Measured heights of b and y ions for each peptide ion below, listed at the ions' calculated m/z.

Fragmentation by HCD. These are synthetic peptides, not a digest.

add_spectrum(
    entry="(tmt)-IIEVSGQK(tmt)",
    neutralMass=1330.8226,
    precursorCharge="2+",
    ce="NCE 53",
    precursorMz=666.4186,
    peak_list=[(343.254, 1000, "b1"), (376.276, 210, "y1"), (456.338, 370, "b2"), (504.334, 40, "y2"), (561.356, 80, "y3"), (585.381, 360, "b3"), (648.388, 70, "y4"), (684.449, 50, "b4"), (747.456, 20, "y5")]
)

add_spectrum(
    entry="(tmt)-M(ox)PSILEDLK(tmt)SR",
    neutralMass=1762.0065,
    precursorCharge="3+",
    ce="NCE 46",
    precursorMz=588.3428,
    peak_list=[(175.119, 430, "y1"), (262.151, 130, "y2"), (310.208, 40, "y3²⁺"), (366.750, 1000, "y4²⁺"), (377.206, 190, "b1"), (424.264, 230, "y5²⁺"), (488.785, 50, "y6²⁺"), (545.327, 90, "y7²⁺"), (561.290, 70, "b3"), (601.869, 150, "y8²⁺"), (619.409, 70, "y3"), (645.385, 120, "y9²⁺"), (674.374, 80, "b4"), (693.911, 600, "y10²⁺"), (732.493, 290, "y4"), (751.439, 10, "b9²⁺"), (847.520, 190, "y5"), (976.562, 260, "y6"), (1089.646, 320, "y7"), (1202.731, 90, "y8"), (1289.763, 140, "y9"), (1386.815, 160, "y10")]
)

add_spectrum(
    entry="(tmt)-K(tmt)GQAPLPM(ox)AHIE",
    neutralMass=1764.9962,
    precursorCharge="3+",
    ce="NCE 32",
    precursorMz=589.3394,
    peak_list=[(148.060, 50, "y1"), (261.145, 120, "y2"), (294.218, 30, "b1²⁺"), (322.728, 20, "b2²⁺"), (386.758, 120, "b3²⁺"), (398.203, 140, "y3"), (422.276, 280, "b4²⁺"), (469.241, 40, "y4"), (470.803, 80, "b5²⁺"), (527.345, 1000, "b6²⁺"), (575.871, 50, "b7²⁺"), (587.428, 20, "b1"), (649.389, 390, "b8²⁺"), (684.907, 380, "b9²⁺"), (713.329, 40, "y6"), (753.437, 40, "b10²⁺"), (772.508, 20, "b3"), (843.545, 70, "b4"), (1053.682, 90, "b6")]
)

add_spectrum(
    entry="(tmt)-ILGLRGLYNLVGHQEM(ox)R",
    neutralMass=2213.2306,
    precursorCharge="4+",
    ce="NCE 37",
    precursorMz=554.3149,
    peak_list=[(175.119, 110, "y1"), (322.154, 30, "y2"), (343.254, 100, "b1"), (358.661, 40, "y5²⁺"), (391.776, 40, "b5²⁺"), (420.287, 20, "b6²⁺"), (451.197, 20, "y3"), (456.338, 40, "b2"), (476.829, 140, "b7²⁺"), (513.360, 60, "b3"), (546.001, 10, "b13³⁺"), (558.361, 280, "b8²⁺"), (579.255, 60, "y4"), (588.688, 10, "b14³⁺"), (615.382, 1000, "b9²⁺"), (626.444, 20, "b4"), (671.924, 280, "b10²⁺"), (716.314, 10, "y5"), (721.458, 90, "b11²⁺"), (749.969, 140, "b12²⁺"), (773.336, 70, "y6"), (872.404, 10, "y7"), (1115.714, 10, "b8"), (1229.757, 60, "b9"), (1342.841, 20, "b10"), (1498.931, 10, "b12")]
)

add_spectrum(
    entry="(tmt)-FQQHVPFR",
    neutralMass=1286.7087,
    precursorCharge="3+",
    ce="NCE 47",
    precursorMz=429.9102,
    peak_list=[(175.119, 990, "y1"), (210.124, 20, "y3²⁺"), (322.187, 170, "y2"), (377.239, 1000, "b1"), (385.711, 10, "b4²⁺"), (419.240, 660, "y3"), (505.297, 720, "b2"), (518.309, 130, "y4"), (633.356, 290, "b3"), (655.367, 30, "y5")]
)

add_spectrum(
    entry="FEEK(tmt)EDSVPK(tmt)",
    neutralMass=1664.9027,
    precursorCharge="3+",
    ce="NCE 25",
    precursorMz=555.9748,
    peak_list=[(237.168, 240, "y2²⁺"), (277.118, 80, "b2"), (286.702, 10, "y3²⁺"), (376.276, 40, "y1"), (382.213, 40, "b4²⁺"), (406.161, 20, "b3"), (446.734, 30, "b5²⁺"), (473.328, 1000, "y2"), (504.248, 90, "b6²⁺"), (547.764, 100, "b7²⁺"), (572.397, 40, "y3"), (597.298, 80, "b8²⁺"), (630.882, 30, "y7²⁺"), (659.429, 70, "y4"), (695.403, 60, "y8²⁺"), (763.419, 30, "b4"), (774.456, 40, "y5"), (892.461, 20, "b5"), (903.498, 20, "y6"), (1007.488, 20, "b6"), (1094.520, 30, "b7"), (1193.589, 70, "b8")]
)